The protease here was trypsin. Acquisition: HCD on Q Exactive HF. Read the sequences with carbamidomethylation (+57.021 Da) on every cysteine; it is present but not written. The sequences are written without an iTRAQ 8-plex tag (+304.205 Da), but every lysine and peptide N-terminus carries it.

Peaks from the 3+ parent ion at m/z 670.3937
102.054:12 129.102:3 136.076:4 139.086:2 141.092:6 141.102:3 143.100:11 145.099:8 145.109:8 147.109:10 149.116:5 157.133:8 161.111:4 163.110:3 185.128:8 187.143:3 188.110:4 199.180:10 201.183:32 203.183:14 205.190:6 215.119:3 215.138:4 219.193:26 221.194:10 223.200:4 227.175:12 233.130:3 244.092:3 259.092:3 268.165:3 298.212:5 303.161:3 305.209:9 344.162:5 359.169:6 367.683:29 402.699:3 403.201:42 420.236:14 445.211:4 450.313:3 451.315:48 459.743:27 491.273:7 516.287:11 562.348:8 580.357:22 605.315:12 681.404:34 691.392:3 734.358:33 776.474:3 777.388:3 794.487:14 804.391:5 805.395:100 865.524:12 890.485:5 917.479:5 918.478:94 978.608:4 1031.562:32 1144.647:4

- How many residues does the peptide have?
  It contains 13 residues.

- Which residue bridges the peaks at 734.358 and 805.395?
  The gap comes to 71.037. The residue that fits is alanine (A), residue mass 71.037.

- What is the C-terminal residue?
  Lysine, written K.

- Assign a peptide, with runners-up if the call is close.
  {"DANEAIILALTEK": "very high"}

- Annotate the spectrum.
  - 102.05: immonium E
- 157.13: int. AI-CO
- 185.13: int. AI
- 187.14: int. LT-CO
- 199.18: int. II-CO
- 215.14: int. LT
- 227.18: int. II
- 244.09: int. NE
- 298.21: int. AII
- 305.21: cleaved tag
- 420.24: b_1
- 451.32: y_1
- 491.27: b_2
- 562.35: y_2-H2O
- 580.36: y_2
- 605.32: b_3
- 681.40: y_3
- 734.36: b_4
- 776.47: y_4-H2O
- 794.49: y_4
- 805.40: b_5
- 865.52: y_5
- 890.49: a_6
- 918.48: b_6
- 978.61: y_6
- 1031.56: b_7
- 1144.65: b_8

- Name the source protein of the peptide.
  Isoleucine--tRNA ligase (ileS, B0JSP4), residues 379 to 391.

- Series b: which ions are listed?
  b1, b2, b3, b4, b5, b6, b7 and b8.

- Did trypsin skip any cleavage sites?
  No site was missed.